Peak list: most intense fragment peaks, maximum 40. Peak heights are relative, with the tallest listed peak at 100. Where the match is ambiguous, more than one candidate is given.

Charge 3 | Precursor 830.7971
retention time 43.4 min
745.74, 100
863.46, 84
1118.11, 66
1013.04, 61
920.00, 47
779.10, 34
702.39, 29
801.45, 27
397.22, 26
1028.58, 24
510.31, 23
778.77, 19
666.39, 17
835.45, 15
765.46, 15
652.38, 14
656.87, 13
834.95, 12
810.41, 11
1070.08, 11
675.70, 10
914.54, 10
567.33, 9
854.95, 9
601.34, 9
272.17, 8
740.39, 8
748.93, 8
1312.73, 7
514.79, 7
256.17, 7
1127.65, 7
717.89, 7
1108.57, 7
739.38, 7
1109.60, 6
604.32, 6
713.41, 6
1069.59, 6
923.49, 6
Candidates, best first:
* GVVPIWLGGDALGGAVNIVTNSKPR: almost certain, 99%
Molecular formula: C112H184N32O32
Calculated mass: 2489.3754 Da
Share of listed intensity explained: 90%
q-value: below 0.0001
Neutral mass: 2489.369 Da
Order not shown by the fragments: G1-V2, G9-D10, G13-A15, N21-K23, P24-R25
Explained peaks: b3 (256.17) | y2 (272.17) | int(PIW) (397.22) | int(PIWL) (510.31) | y9²⁺ (514.79) | int(PIWLG) (567.33) | y5 (601.34) | b6 (652.38) | y13²⁺ (656.87) | y6 (702.39) | y14²⁺ (713.41) | y22³⁺ (745.74) | y15²⁺ (748.93) | b7 (765.46) | y23³⁺ (778.77) | y23³⁺ iso1 (779.10) | y7 (801.45) | y17²⁺ (834.95) | y17²⁺ iso1 (835.45) | y18-NH3²⁺ (854.95) | y18²⁺ (863.46) | y8 (914.54) | y19²⁺ (920.00) | y20²⁺ (1013.04) | y9 (1028.58) | y21²⁺ (1069.59) | y21²⁺ iso1 (1070.08) | y22-NH3²⁺ (1109.60) | y22²⁺ (1118.11) | y10 (1127.65) | y13 (1312.73)

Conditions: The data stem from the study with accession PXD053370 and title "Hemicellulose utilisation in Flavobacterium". Species: Flavobacterium sp. F52. Experimental condition: strain: DSM2064 (UW101); material: whole cells; medium: minimal A medium with glucose. Proteolysis was carried out with trypsin. Instrument for these spectra: Orbitrap Fusion.